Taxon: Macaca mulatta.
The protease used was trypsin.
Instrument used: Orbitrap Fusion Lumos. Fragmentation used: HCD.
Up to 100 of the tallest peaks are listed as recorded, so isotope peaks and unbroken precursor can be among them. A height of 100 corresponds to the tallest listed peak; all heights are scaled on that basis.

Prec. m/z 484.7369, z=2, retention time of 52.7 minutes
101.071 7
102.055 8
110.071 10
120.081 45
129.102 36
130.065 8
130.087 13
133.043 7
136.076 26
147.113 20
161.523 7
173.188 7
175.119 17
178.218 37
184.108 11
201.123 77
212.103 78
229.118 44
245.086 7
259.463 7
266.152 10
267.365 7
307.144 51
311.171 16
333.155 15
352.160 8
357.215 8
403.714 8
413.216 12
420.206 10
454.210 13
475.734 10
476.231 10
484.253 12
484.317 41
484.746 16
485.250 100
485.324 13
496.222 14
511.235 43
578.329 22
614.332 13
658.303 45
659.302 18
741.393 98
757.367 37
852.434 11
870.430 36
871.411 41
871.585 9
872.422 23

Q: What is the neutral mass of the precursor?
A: Using (m/z − 1.00728) × 2, the mass is 967.459 Da.

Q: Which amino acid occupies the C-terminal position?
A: Lysine [K].

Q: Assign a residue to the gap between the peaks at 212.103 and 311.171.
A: A difference of 99.068 is observed; it matches valine (V), residue mass 99.068.

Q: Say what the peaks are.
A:
120.081 imm(F)
129.102 y_1-H2O+
130.087 y_1-NH3+
133.043 imm(C(cam))
147.113 y_1+
184.108 a_2+
212.103 b_2+
307.144 y_2+
311.171 b_3+
454.210 y_3+
475.734 precursor-H2O++
476.231 precursor-NH3++
511.235 y_4+
658.303 y_5+
659.302 y_5+ isotope
757.367 y_6+
871.411 y_7+
872.422 y_7+ isotope

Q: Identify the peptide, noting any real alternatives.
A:
- PNVFGFC(+57.02)K	0.99